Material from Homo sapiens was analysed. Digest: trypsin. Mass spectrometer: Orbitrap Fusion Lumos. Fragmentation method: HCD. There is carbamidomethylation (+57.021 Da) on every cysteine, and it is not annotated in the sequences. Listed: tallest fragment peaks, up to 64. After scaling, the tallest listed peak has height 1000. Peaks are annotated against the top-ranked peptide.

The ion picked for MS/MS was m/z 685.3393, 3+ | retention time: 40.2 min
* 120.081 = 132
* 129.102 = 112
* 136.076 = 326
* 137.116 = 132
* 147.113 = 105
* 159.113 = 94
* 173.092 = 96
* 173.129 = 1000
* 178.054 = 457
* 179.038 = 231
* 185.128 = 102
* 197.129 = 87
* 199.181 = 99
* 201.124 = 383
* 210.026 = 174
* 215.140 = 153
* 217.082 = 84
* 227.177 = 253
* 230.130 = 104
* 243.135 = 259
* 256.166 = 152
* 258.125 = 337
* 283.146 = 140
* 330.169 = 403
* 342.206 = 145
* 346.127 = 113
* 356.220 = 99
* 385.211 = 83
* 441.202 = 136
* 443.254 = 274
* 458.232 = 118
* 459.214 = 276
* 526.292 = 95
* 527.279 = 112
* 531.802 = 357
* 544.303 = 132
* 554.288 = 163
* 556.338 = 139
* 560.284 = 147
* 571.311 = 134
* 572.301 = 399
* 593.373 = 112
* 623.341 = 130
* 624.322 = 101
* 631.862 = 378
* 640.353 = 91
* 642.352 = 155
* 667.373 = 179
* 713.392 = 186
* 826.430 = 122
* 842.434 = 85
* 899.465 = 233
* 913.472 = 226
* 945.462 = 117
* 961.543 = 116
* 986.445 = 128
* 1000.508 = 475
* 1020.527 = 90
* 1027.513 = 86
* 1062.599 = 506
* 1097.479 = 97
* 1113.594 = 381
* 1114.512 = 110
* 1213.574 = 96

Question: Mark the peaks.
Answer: b2 (243.135), b9 (899.465), y7 (713.392), y5-NH3 (554.288), y6 (642.352), a2 (215.140), y2 (256.166), y4-NH3 (441.202), y5 (571.311), y4 (458.232), y1 (185.128), b10 (1027.513), y8 (842.434), b4 (385.211)

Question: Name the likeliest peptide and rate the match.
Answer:
  LEAAVAQSEQQGEAALSDAR(+10.01), 0.99

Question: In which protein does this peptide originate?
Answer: Keratin, type II cuticular Hb3 (KRT83, P78385), residues 351 to 370 (other genes whose proteins hold it: 3).